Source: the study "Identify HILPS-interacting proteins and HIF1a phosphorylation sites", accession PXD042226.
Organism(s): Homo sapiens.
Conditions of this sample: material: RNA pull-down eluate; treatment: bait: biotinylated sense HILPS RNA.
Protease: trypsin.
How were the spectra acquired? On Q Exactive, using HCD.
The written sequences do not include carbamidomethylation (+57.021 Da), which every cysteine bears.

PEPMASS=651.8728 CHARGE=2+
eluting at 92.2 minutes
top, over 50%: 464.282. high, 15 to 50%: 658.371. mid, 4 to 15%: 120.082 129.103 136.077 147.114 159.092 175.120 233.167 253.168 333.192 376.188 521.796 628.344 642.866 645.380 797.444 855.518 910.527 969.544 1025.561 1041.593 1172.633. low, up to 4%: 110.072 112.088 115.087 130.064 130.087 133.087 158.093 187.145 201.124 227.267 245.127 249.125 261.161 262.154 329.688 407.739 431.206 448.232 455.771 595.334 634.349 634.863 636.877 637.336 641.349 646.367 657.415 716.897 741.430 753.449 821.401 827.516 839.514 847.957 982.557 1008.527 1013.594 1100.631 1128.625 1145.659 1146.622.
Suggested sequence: LFDIRPIWSR - 99%
Molecular formula: C62H95N17O14
Theoretical neutral mass: 1301.7244 Da
Intensity explained: 77%
Bond coverage: 8 of 9
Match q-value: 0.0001
Protein match: General transcription factor 3C polypeptide 5 (GTF3C5, Q9Y5Q8)
Location: 257-266
Neutral mass: 1301.731 Da
Stretches of unproven order: P6-I7
Peak assignments: {"112.088": "immonium R-NH3", "120.082": "immonium F", "158.093": "y1-NH3", "159.092": "immonium W", "175.120": "y1", "233.167": "a2", "245.127": "y2-NH3", "261.161": "b2", "262.154": "y2", "329.688": "y5++", "376.188": "b3", "407.739": "y6++", "431.206": "y3-NH3", "448.232": "y3", "455.771": "y7-NH3++", "464.282": "y7++", "521.796": "y8++", "595.334": "y9++", "628.344": "b5-NH3", "641.349": "y5-NH3", "642.866": "prec-H2O++", "645.380": "b5", "658.371": "y5", "797.444": "y6-NH3", "827.516": "a7", "855.518": "b7", "910.527": "y7-NH3", "1013.594": "a8", "1025.561": "y8-NH3", "1041.593": "b8", "1100.631": "a9", "1128.625": "b9", "1172.633": "y9-NH3"}